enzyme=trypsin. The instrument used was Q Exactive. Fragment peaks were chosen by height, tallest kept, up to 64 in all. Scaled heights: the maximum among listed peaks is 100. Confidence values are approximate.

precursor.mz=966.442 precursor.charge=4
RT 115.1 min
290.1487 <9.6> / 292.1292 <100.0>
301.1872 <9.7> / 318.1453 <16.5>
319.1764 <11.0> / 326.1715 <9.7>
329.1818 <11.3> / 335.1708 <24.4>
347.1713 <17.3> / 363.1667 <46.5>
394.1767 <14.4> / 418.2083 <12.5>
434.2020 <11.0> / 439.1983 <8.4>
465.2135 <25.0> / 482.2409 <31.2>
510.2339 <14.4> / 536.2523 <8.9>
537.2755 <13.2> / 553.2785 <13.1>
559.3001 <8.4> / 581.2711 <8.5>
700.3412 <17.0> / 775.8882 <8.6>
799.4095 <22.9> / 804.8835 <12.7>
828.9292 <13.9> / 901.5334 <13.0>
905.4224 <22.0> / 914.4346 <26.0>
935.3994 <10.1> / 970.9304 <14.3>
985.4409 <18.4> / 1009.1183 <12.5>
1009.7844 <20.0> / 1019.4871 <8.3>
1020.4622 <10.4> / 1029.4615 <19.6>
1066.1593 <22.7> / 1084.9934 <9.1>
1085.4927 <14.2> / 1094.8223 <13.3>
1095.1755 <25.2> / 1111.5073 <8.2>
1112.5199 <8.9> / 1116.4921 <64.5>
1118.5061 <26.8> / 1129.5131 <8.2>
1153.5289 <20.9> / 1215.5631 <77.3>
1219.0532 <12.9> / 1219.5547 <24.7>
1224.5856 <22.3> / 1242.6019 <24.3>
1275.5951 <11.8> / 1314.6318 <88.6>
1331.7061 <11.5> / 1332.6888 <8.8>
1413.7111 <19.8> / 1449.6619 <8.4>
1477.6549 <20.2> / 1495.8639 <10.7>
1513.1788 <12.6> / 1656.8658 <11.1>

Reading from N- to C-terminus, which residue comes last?
Arginine, R.

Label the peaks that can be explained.
537.2755 (y5), 700.3412 (y6), 799.4095 (y7), 914.4346 (y8), 1029.4615 (y9), 1116.4921 (y10), 1215.5631 (y11), 1314.6318 (y12), 1413.7111 (y13), 775.8882 (y14^2+), 905.4224 (y17^2+), 1019.4871 (y19^2+), 1084.9934 (y20^2+), 1153.5289 (y21^2+), 1219.0532 (y22^2+), 1275.5951 (y23^2+), 1477.6549 (y27^2+), 985.4409 (y27^3+), 1513.1788 (y28^2+), 1009.1183 (y28^3+), 1094.8223 (y31^3+), 1118.5061 (y32^3+), 292.1292 (b3), 363.1667 (b4), 510.2339 (b5), 581.2711 (b6), 335.1708 (a4), 482.2409 (a5), 553.2785 (a6), 290.1487 (int(AAF)), 329.1818 (int(ASGL)), 347.1713 (int(GAAF)), 1085.4927 (y20^2+ isotope), 1219.5547 (y22^2+ isotope)

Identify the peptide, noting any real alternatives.
  YGAAFASGLAGTDMLMHMLDSGDHVVVSDDVYGGTFR, 99%

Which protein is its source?
Cys/Met metabolism PLP-dependent enzyme (MXAN_2035, Q1DAQ9), residues 67 to 103.

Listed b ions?
b3, b4, b5 and b6.

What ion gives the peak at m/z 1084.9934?
m/z 1084.9934 corresponds to y20^2+, i.e. the last 20 residues (MLDSGDHVVVSDDVYGGTFR), charge 2+.

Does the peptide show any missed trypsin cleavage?
No, none.